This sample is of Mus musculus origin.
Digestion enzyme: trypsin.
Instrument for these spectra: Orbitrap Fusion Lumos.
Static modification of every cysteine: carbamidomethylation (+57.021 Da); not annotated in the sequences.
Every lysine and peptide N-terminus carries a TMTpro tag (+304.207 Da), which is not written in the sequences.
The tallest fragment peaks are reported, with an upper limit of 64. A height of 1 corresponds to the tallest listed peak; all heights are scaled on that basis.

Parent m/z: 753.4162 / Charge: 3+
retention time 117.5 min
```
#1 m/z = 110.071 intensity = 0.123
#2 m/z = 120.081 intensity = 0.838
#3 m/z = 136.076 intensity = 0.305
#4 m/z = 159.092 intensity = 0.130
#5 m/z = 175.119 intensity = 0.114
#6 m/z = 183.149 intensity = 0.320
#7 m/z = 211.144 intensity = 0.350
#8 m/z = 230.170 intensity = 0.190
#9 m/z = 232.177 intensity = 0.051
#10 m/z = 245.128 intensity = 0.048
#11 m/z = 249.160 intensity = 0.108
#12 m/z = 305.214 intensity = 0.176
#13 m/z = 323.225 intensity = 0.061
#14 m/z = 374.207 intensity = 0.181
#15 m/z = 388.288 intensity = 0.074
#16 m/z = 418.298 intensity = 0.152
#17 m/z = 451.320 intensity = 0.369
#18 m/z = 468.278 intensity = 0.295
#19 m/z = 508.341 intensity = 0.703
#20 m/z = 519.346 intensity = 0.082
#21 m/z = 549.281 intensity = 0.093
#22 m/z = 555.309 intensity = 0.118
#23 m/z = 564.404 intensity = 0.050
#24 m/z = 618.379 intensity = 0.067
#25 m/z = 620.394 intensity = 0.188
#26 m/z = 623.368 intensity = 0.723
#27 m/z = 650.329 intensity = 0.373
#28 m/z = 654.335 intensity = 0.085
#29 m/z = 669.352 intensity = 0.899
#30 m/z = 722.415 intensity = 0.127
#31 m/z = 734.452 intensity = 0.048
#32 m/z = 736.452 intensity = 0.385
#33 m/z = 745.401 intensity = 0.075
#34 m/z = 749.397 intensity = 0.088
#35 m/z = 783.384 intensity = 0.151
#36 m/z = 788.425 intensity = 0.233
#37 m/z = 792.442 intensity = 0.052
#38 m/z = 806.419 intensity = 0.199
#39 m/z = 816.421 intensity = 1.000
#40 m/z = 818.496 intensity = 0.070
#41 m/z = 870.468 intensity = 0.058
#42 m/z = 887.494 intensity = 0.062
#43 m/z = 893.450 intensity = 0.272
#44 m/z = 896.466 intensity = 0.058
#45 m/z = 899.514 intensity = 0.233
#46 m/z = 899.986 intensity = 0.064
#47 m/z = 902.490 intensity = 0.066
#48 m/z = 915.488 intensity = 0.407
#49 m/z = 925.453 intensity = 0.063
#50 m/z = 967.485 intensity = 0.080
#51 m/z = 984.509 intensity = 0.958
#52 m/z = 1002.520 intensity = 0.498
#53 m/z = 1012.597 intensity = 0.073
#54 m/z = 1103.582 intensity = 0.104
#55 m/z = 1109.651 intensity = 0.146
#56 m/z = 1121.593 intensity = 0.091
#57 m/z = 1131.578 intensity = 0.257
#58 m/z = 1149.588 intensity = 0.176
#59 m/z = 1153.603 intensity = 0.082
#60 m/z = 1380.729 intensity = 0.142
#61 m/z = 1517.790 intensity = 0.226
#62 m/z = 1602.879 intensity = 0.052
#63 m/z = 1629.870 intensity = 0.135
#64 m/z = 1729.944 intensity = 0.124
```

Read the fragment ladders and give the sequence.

Since the precursor at m/z 753.4162 has charge 3+, its neutral mass is 2257.227 Da.

y ions in order from the C-terminus, measured from water plus a proton (19.018):
y1 451.320: +432.302 = K(+304.21)
y2 508.341: +57.021 = G
y3 623.368: +115.027 = possibly D
y4 736.452: +113.084 = L/I
y5 899.514: +163.062 = Y
y6 1012.597: +113.083 = L/I
y7 1109.651: +97.054 = P
From the final y ion to the whole peptide (MH+): 1148.58 = a gap, left open

b ladder as read from the N-terminus, with a proton (1.007) as the base:
b1 468.278: +467.271 = Y with the terminal +304.21
b2 555.309: +87.031 = S
b3 669.352: +114.043 = N
b4 816.421: +147.069 = F
b5 915.488: +99.067 = V
b6 1002.520: +87.032 = S
b7 1149.588: +147.068 = F

Partial sequence: YSNFVSFPLYL<gap 115.027>GK. Each L may be isoleucine.

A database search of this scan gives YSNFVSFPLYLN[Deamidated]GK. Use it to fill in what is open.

The gap of 115.027 is N[Deamidated], calculated 115.027.
Total: 2257.228 Da calculated, 2257.227 Da from the precursor.

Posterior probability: 0.99
Assignments:
451.320,y1
508.341,y2
623.368,y3
736.452,y4
899.514,y5
1012.597,y6
1109.651,y7
468.278,b1
555.309,b2
669.352,b3
816.421,b4
915.488,b5
1002.520,b6
1149.588,b7
984.509,b6-H2O
1131.578,b7-H2O
788.425,a4
887.494,a5
1121.593,a7
183.149,int PL-CO
211.144,int PL
245.128,int FP
374.207,int PLY
120.081,Imm-F
136.076,Imm-Y
305.214,intact tag